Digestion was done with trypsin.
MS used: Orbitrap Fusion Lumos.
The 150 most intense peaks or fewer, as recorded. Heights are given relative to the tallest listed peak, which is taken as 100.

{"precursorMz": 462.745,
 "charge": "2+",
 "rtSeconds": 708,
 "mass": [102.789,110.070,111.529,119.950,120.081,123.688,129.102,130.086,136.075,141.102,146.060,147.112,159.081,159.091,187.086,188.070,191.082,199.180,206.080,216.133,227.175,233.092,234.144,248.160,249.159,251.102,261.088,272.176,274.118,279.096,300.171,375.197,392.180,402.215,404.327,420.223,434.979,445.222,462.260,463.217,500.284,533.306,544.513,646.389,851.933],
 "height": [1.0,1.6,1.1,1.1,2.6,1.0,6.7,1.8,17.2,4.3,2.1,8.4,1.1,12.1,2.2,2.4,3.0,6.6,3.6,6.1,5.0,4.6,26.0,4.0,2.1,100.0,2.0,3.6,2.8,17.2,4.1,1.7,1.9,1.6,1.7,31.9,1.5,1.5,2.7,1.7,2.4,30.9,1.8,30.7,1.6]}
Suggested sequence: DYILWSK (confidence 0.98)
PTMs: none
Calculated monoisotopic mass: 923.4753 Da
Share of listed intensity explained: 86%
Bonds covered: 5 of 6
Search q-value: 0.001
Neutral mass: 923.475 Da
Ion assignments: 147.112: y1 +K | 234.144: y2 +S | 420.223: y3 +W | 533.306: y4 +L | 646.389: y5 +I | 279.096: b2 +DY | 392.180: b3 +I | 129.102: y1-H2O | 130.086: y1-NH3 | 216.133: y2-H2O | 402.215: y3-H2O | 261.088: b2-H2O | 251.102: a2 | 199.180: int IL-CO | 227.175: int IL | 272.176: int LW-CO | 274.118: int WS | 300.171: int LW | 500.284: int ILWS | 136.075: immonium Y | 159.091: immonium W